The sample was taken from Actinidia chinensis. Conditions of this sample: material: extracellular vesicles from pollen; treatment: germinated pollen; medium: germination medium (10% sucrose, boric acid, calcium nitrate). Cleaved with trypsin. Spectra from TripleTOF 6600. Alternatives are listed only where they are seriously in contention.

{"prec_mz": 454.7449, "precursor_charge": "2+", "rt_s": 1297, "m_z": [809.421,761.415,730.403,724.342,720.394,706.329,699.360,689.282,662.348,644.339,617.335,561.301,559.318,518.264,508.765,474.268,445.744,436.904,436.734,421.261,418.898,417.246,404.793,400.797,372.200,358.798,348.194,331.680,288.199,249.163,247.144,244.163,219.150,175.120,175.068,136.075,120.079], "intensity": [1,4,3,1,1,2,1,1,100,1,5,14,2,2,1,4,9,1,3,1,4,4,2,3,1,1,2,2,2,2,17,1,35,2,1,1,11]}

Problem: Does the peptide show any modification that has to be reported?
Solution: Nope.

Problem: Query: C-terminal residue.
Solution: Arginine (R).

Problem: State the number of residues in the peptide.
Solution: Length: 8 residues.

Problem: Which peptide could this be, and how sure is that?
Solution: FVTSGEIR (0.99)

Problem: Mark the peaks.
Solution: y6 (662.348) | a2 (219.150) | b2 (247.144) | y5 (561.301) | immonium F (120.079) | precursor-H2O++ (445.744) | y4 (474.268) | y7 (761.415) | y3 (417.246) | b3 (348.194) | y6++ (331.680) | y1 (175.120) | y2 (288.199) | y7-H2O++ (372.200) | y6-H2O (644.339)

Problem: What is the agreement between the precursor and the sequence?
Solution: Using the theoretical m/z of 454.7454, one obtains an error of -1.2 ppm.